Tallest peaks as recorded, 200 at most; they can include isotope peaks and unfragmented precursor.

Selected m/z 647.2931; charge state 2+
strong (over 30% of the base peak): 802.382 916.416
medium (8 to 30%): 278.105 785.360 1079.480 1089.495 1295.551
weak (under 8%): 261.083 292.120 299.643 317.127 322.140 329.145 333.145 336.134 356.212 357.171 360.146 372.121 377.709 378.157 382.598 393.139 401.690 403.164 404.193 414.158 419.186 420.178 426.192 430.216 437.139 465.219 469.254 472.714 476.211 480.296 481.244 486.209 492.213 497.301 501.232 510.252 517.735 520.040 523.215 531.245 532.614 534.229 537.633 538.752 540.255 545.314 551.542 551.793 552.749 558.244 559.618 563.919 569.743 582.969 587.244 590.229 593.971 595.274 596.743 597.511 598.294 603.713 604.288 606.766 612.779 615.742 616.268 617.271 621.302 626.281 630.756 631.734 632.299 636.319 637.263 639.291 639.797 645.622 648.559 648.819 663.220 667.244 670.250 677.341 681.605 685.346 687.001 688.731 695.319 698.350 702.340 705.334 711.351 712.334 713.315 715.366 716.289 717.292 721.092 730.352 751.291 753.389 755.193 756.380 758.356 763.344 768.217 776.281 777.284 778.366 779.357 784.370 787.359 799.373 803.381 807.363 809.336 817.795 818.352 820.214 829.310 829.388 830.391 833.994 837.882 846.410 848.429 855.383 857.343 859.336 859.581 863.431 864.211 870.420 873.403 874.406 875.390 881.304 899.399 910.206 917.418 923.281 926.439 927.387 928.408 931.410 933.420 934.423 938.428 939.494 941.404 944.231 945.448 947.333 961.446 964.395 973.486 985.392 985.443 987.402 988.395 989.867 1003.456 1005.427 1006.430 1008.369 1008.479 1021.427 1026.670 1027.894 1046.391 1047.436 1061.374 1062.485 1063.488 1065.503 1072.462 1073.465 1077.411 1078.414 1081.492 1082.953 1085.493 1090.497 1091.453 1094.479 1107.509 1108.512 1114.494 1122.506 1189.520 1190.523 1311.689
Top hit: DVYNPTRNEW
Conf.: 0.99
Alternatives: none
PTMs: none
Theoretical neutral mass: 1292.5786 Da
Precursor mass error: -5.3 ppm
Explained intensity: 46%
Cleavages seen: 7 of 9
From protein: Kelch-like protein 21 (KLHL21, Q9UJP4)
Residues: 483-492
Organism: Homo sapiens
Measured neutral mass: 1292.572 Da
Identified fragments:
604.288 → y4
705.334 → y5
802.382 → y6
401.690 → y6++
916.416 → y7
1079.480 → y8
540.255 → y8++
378.157 → b3
492.213 → b4
846.410 → b7
1089.495 → b9
587.244 → y4-NH3
784.370 → y6-H2O
785.360 → y6-NH3
899.399 → y7-NH3
1062.485 → y8-NH3
531.245 → y8-H2O++
360.146 → b3-H2O
829.388 → b7-NH3
1072.462 → b9-NH3
469.254 → internal NPTR
476.211 → internal YNPT
501.232 → internal TRNE
598.294 → internal PTRNE
803.381 → y6 iso1
830.391 → b7-NH3 iso1
917.418 → y7 iso1
1063.488 → y8-NH3 iso1
1073.465 → b9-NH3 iso1
1090.497 → b9 iso1

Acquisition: This one is from Homo sapiens. The peptides were analyzed without enzymatic digestion. Which instrument? Bruker Daltonics timsTOF series.